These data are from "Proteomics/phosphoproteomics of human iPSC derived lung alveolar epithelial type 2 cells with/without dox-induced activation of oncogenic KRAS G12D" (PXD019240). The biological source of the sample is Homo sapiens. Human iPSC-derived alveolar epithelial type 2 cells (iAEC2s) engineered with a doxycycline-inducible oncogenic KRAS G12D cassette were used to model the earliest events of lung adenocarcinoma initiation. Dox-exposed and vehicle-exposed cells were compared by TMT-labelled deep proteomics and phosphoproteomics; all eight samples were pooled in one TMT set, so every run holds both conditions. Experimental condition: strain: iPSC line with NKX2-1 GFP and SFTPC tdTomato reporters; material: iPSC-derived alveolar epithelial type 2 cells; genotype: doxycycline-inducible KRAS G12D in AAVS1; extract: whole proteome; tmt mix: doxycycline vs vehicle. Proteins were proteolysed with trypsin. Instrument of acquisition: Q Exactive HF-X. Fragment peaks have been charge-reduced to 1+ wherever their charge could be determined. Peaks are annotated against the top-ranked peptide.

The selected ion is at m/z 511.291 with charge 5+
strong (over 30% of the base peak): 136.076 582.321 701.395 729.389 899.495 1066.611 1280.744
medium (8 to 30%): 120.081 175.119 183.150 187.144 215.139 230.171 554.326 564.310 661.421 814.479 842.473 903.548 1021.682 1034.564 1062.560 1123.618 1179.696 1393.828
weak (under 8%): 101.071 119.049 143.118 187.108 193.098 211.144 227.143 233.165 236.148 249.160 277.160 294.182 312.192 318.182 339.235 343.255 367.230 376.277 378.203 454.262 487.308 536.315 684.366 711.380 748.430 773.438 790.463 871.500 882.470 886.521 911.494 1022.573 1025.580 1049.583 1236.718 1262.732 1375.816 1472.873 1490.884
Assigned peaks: 175.12 y1 +R; 661.42 y3 +K[TMT6plex]E; 790.46 y4 +E; 903.55 y5 +L; 1066.61 y6 +Y; 1179.70 y7 +L; 1280.74 y8 +T; 1393.83 y9 +I; 1490.88 y10 +P; 367.23 b1 +[TMT6plex]-H; 454.26 b2 +S; 582.32 b3 +Q; 729.39 b4 +F; 842.47 b5 +I; 899.50 b6 +G; 1062.56 b7 +Y; 773.44 y4-NH3; 886.52 y5-NH3; 1049.58 y6-NH3; 1262.73 y8-H2O; 1375.82 y9-H2O; 1472.87 y10-H2O; 564.31 b3-H2O; 711.38 b4-H2O; 882.47 b6-NH3; 339.24 a1; 554.33 a3; 701.40 a4; 814.48 a5; 871.50 a6; 1034.56 a7; 183.15 int PI-CO; 187.14 int IT-CO; 211.14 int PI; 215.14 int IT; 294.18 int PIT-H2O; 312.19 int PIT; 318.18 int FIG; 378.20 int TLY; 487.31 int EK[TMT6plex]; 101.07 Q immonium; 120.08 F immonium; 136.08 Y immonium; 230.17 tag ion
Interpretation: [TMT6plex]-HSQFIGYPITLYLEK[TMT6plex]ER
Chance of being right: 65%
Could also be: [TMT6plex]-HSQFLGYPITLYLEK[TMT6plex]ER (35%)
These differ only by I and L, which have the same mass.
Precursor neutral mass: 2551.419 Da